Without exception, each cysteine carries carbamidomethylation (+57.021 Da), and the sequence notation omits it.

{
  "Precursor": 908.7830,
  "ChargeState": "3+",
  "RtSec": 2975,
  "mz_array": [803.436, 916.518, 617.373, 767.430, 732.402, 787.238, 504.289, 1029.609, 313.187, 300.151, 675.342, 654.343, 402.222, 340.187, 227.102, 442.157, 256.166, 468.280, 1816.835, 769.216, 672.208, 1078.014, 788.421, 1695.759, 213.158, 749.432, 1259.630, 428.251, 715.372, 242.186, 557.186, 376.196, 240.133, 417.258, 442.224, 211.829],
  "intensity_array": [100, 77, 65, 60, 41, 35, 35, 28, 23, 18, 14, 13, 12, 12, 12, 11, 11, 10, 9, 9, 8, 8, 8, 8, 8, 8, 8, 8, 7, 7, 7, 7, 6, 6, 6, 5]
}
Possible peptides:
#1 [+43.0058]-VLGEKPELPDGGDDDDIIADISNRK | good
Modifications: carbamylation on the N-terminus; Molecular formula: C114H186N32O45; Theoretical neutral mass: 2723.3250 Da; Intensity explained: 67%; Protein match: Scinderin (SCIN, Q9Y6U3); Residues: 223-247; Neutral mass: 2723.327 Da; Residues the ladder does not order: V1-L2, P6-D16, N23-K25
Peak identities: 227.102 [int(PE)] | 256.166 [b2] | 313.187 [b3] | 340.187 [int(PEL)] | 402.222 [y7²⁺] | 417.258 [y3] | 428.251 [int(LGEK)] | 442.157 [int(PDGGD)] | 442.224 [b4] | 468.280 [int(KPEL)] | 504.289 [y4] | 557.186 [int(PDGGDD)] | 617.373 [y5] | 715.372 [y6-NH3] | 732.402 [y6] | 803.436 [y7] | 916.518 [y8] | 1029.609 [y9] | 1078.014 [y20²⁺]

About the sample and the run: Biological source: Homo sapiens. Experimental condition: material: lung tissue; clinical group: lung squamous cell carcinoma tumor; method: label-free LC-MS/MS, Q Exactive, basic reversed-phase fractionation; fraction: bRPLC fraction 09. Digestion of the proteins employed trypsin. Fragmented by HCD.